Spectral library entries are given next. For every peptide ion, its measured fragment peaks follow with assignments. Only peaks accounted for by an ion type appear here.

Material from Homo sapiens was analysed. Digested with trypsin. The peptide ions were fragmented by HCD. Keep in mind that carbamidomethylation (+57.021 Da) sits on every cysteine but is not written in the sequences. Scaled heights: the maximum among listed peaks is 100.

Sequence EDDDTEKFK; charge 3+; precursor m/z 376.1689
(227.067 100.0) = b2-H2O
(129.103 98.4) = y1-H2O
(294.182 70.9) = y2
(147.113 47.8) = y1
(441.714 41.4) = y7++
(422.278 41.1) = y3
(130.087 36.4) = y1-NH3
(231.062 34.0) = internal-DD
(203.067 29.7) = internal-DD-CO
(326.688 28.9) = y5++
(551.320 27.8) = y4
(342.095 26.1) = b3-H2O
(652.368 24.6) = y5
(499.230 22.2) = y8++
(384.202 21.6) = y6++
(533.308 20.6) = y4-H2O
(120.081 20.2) = imm(F)
(276.171 10.0) = y2-H2O
(231.097 9.8) = internal-TE
(767.391 9.0) = y6
(432.712 8.8) = y7-H2O++
(558.164 8.6) = b5-H2O
(203.105 7.4) = internal-TE-CO
Probability correct: 0.99